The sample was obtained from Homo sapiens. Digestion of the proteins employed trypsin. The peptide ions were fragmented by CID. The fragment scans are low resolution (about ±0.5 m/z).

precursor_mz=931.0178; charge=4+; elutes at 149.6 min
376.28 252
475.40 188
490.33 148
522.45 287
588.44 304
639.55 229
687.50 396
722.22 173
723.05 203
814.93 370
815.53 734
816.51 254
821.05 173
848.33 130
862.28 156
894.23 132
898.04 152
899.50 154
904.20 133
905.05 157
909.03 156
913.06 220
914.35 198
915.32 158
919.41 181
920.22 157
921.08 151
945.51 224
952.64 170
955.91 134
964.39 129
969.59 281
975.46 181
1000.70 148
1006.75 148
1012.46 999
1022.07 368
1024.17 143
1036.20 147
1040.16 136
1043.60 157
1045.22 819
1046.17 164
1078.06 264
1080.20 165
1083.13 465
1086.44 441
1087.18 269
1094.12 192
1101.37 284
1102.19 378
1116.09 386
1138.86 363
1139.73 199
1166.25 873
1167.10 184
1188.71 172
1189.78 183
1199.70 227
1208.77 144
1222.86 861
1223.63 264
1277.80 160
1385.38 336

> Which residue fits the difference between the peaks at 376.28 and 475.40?
Gap 99.12: valine (V), residue mass 99.07.

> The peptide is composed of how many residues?
25 residues long.

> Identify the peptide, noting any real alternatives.
(+229.16)-FIPVK(+229.16)PC(+57.02)FYQNFSDEIPVEHQVLVK(+229.16)
Estimated probability: 99%

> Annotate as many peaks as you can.
1012.46 b21 3+ or y21 3+; 1166.25 b15 2+; 1222.86 b16 2+; 1045.22 b22 3+; 815.53 y5; 1083.13 b23 3+; 687.50 y4; 1116.09 b24 3+ or y24 3+; 1385.38 b19 2+; 588.44 y3; 522.45 b5 2+; 1078.06 y23 3+; 816.51 y5 iso1; 376.28 y1; 639.55 y9 2+; 475.40 y2; 952.64 y6; 1277.80 y9; 1043.60 b5; 490.33 b2; 1000.70 b12 2+

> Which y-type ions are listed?
y1, y2, y3, y4, y5, y6, y9 and y23.